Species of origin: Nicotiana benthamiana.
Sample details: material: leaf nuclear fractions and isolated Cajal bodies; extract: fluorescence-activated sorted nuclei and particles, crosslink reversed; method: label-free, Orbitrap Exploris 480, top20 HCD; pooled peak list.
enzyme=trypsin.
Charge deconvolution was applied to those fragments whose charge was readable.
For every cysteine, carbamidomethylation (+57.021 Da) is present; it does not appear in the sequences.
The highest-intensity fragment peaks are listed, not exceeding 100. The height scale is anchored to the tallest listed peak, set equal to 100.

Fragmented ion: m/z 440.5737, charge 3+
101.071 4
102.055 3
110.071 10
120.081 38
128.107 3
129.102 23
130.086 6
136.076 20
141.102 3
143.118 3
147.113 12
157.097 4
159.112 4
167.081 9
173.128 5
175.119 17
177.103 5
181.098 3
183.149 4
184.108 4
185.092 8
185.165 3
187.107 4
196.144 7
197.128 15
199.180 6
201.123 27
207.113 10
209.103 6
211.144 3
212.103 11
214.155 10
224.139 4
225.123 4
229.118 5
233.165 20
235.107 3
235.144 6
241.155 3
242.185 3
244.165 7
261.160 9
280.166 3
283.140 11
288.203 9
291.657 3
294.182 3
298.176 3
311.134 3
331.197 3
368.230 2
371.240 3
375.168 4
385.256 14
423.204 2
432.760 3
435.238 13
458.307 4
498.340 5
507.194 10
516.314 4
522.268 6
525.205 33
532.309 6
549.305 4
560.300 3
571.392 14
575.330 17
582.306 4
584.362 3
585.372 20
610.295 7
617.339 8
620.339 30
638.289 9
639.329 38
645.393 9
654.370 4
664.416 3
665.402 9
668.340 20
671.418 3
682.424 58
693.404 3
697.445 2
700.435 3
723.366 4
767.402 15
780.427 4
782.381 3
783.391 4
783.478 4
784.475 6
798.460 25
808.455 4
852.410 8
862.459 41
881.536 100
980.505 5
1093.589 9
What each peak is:
y1 +R	175.119
y2 +L	288.203
y3 +P	385.256
y4 +L	498.340
y5 +S	585.372
y6 +P	682.424
b2 +HA	209.103
b5 +DSN	525.205
b6 +L	638.289
y3-NH3	368.230
y6-H2O	664.416
y6-NH3	665.402
b5-H2O	507.194
b6-NH3²⁺	311.134
a6	610.295
internal LPS-H2O	280.166
internal LPS	298.176
imm H	110.071
Peptide: HADSNLPSLPLR
Match confidence: 0.99
Elemental formula: C57H94N18O18
Theoretical neutral mass: 1318.6993 Da
Error: -0.1 ppm
Share of listed intensity explained: 22%
Order not fixed by the main ion series: H1-A2, D3-N5